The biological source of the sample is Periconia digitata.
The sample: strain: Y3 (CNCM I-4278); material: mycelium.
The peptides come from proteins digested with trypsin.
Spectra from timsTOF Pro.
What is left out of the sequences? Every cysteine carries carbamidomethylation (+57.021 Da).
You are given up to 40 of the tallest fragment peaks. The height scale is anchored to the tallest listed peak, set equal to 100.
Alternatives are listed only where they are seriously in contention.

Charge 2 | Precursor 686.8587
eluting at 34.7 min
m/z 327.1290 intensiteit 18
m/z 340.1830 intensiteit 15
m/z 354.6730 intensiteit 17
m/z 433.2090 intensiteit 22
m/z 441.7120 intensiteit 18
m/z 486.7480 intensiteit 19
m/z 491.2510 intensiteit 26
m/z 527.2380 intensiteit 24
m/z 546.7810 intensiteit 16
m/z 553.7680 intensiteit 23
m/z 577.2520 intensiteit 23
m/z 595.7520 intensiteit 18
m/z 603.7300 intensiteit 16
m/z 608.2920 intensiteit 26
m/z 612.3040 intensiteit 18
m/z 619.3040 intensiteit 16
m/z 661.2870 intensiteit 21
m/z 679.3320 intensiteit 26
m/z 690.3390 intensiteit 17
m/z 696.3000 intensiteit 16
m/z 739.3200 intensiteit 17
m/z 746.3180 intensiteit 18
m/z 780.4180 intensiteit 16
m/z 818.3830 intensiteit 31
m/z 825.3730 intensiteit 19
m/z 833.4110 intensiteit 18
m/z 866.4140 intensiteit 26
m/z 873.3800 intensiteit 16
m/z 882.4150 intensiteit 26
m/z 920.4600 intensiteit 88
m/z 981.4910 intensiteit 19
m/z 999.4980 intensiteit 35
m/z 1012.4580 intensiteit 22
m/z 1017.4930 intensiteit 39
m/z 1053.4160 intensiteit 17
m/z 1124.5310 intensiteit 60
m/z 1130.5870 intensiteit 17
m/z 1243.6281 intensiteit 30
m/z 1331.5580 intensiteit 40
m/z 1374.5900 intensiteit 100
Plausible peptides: {"LEPLPETSTSSVL": 0.75}
Identified fragments: 920.4600 -> y9, 1124.5310 -> b11-H2O, 1130.5870 -> y11, 780.4180 -> b7, 340.1830 -> b3